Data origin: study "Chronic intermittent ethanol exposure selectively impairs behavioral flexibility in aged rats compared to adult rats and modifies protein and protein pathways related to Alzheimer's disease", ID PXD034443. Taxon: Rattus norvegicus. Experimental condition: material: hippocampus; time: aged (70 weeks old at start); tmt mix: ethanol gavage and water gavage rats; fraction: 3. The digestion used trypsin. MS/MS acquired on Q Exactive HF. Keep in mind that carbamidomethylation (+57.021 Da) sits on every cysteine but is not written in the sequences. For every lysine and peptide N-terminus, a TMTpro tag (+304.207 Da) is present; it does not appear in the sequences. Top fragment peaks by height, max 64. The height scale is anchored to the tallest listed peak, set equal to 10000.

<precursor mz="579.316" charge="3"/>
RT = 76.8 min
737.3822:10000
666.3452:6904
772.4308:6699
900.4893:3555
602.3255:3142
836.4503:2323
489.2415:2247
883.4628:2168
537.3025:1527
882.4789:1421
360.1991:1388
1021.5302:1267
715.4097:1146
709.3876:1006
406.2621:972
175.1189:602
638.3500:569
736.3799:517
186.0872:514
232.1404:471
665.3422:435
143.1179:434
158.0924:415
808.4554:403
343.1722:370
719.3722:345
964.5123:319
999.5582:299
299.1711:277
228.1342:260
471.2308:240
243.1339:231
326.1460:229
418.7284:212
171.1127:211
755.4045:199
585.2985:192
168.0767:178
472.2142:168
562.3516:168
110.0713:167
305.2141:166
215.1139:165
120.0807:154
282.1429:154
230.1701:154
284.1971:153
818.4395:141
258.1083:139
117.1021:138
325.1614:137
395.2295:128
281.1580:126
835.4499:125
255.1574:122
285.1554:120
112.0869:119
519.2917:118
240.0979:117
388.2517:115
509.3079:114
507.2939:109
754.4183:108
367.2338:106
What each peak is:
* 175.1189 = y1 +R
* 232.1404 = y2 +G
* 360.1991 = y3 +Q
* 489.2415 = y4 +E
* 602.3255 = y5 +L
* 715.4097 = y6 +L
* 772.4308 = y7 +G
* 900.4893 = y8 +Q
* 999.5582 = y9 +V
* 406.2621 = b1 +T
* 537.3025 = b2 +M
* 666.3452 = b3 +E
* 737.3822 = b4 +A
* 836.4503 = b5 +V
* 964.5123 = b6 +Q
* 1021.5302 = b7 +G
* 158.0924 = y1-17
* 215.1139 = y2-17
* 343.1722 = y3-17
* 471.2308 = y4-18
* 472.2142 = y4-17
* 585.2985 = y5-17
* 754.4183 = y7-18
* 755.4045 = y7-17
* 882.4789 = y8-18
* 883.4628 = y8-17
* 519.2917 = b2-18
* 719.3722 = b4-18
* 818.4395 = b5-18
* 509.3079 = a2
* 638.3500 = a3
* 709.3876 = a4
* 808.4554 = a5
* 143.1179 = internal-AV-28
* 171.1127 = internal-AV
* 186.0872 = internal-QG
* 228.1342 = internal-VQ
* 240.0979 = internal-EQ-18
* 243.1339 = internal-LE
* 258.1083 = internal-EQ
* 284.1971 = internal-GLL
* 285.1554 = internal-VQG
* 299.1711 = internal-AVQ
* 112.0869 = immonium R-17
* 305.2141 = intact tag
Peptide: TMEAVQGLLEQGR
Probability: 99%
Modifications: only the fixed ones | Molecular formula: C67[13C]7H127N19[15N]2O24S | Monoisotopic mass: 1734.9259 Da | Bonds covered: 12 of 12 | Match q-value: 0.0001 | From protein: Fatty acid synthase (Fasn, P12785) | Location: 430-442 | Precursor neutral mass: 1734.926 Da | Order not fixed by the main ion series: none